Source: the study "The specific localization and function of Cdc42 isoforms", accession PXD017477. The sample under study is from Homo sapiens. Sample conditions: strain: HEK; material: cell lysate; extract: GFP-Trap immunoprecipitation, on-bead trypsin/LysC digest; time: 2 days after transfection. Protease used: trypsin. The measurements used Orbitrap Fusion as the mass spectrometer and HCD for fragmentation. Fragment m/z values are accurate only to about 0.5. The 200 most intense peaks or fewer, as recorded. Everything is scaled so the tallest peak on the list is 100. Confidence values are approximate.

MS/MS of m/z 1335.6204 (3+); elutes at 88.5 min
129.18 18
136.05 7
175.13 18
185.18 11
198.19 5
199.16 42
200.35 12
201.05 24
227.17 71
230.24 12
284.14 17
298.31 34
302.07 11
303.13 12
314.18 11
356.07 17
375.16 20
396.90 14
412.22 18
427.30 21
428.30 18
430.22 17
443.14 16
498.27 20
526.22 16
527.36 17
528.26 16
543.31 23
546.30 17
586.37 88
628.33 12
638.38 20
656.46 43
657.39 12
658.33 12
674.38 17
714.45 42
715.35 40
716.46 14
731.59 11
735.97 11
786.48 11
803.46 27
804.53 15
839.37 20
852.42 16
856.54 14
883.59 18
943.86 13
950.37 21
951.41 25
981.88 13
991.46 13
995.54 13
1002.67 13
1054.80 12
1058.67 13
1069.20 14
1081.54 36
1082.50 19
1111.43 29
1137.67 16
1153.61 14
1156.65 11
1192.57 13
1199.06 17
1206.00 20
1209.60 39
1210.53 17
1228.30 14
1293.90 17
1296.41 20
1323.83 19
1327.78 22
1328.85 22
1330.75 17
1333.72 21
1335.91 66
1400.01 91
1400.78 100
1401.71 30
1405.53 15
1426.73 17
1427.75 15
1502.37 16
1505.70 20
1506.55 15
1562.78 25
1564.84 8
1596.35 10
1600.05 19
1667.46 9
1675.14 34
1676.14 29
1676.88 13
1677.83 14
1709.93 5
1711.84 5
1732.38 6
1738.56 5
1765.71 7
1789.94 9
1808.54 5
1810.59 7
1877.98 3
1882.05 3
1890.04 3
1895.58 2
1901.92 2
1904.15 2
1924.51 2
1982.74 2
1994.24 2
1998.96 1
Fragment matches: y1 +R at 175.13 | y2 +Q at 303.13 | y4 +EN at 546.30 | y5 +Q at 674.38 | y6 +E at 803.46 | y7 +F at 950.37 | y8 +M at 1081.54 | y14 at 1765.71 | y24^2+ at 1426.73 | y26^2+ +GT at 1505.70 | y29^2+ +PEL at 1675.14 | y31^2+ +TQ at 1789.94 | y33^2+ +AE at 1890.04 | b2 +IL at 227.17 | b3 +A at 298.31 | b4 +E at 427.30 | b6 +TQ at 656.46 | b9 +PEL at 995.54 | b11 +GT at 1153.61 | y9-H2O at 1192.57 | b6-H2O at 638.38 | a2 at 199.16 | y14^2+ or y23-H2O^3+ at 883.59 | y6 isotope at 804.53 | y8 isotope at 1082.50
Proposed sequence: ILAETQPELGTWGDGKGEDELSPEEIQ(+0.98)MFEQENQR [low, 50%]; else ILAETQPELGTWGDGKGEDELSPEEIQMFEQENQR at M+1 [very low, 5%]; else none of these [low, 45%]
Deamidation and a 13C precursor both add about 1 Da.